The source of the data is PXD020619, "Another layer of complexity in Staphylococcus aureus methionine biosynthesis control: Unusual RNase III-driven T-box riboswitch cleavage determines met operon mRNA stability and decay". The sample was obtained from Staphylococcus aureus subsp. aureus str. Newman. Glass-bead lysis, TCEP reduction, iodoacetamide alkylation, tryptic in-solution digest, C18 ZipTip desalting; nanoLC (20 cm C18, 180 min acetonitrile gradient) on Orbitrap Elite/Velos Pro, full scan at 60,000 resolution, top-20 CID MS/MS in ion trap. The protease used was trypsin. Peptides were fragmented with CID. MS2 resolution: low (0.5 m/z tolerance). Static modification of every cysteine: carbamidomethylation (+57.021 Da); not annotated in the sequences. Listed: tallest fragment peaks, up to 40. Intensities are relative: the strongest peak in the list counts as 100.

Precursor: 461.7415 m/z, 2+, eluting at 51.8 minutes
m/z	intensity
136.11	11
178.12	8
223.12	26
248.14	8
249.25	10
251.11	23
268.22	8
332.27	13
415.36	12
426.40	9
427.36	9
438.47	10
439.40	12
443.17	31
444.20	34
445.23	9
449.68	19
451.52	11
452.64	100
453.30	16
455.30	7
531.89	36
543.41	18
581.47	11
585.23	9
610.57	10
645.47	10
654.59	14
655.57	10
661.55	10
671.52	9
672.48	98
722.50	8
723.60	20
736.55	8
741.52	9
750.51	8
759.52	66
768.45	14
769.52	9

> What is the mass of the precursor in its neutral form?
Taking the proton mass 1.00728 off the m/z and then multiplying by 2 gives 921.468 Da.

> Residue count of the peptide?
7 residues in total.

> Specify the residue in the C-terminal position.
K = lysine.

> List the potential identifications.
YSEQFLK(+8)
Match probability: 99%
Could also be: none

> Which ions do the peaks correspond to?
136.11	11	?
178.12	8	?
223.12	26	a2
248.14	8	?
249.25	10	?
251.11	23	b2
268.22	8	y2
332.27	13	?
415.36	12	y3
426.40	9	?
427.36	9	?
438.47	10	?
439.40	12	?
443.17	31	?
444.20	34	?
445.23	9	?
449.68	19	?
451.52	11	?
452.64	100	precursor-18^2
453.30	16	?
455.30	7	?
531.89	36	?
543.41	18	y4
581.47	11	?
585.23	9	?
610.57	10	?
645.47	10	?
654.59	14	?
655.57	10	?
661.55	10	?
671.52	9	?
672.48	98	y5
722.50	8	?
723.60	20	?
736.55	8	?
741.52	9	y6-18
750.51	8	b6-18
759.52	66	y6
768.45	14	b6
769.52	9	?

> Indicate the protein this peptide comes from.
Uncharacterized protein (NWMN_2045, A0A0H3K9S4), residues 441 to 447.

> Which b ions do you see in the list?
b2 and b6.

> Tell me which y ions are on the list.
y2, y3, y4, y5 and y6.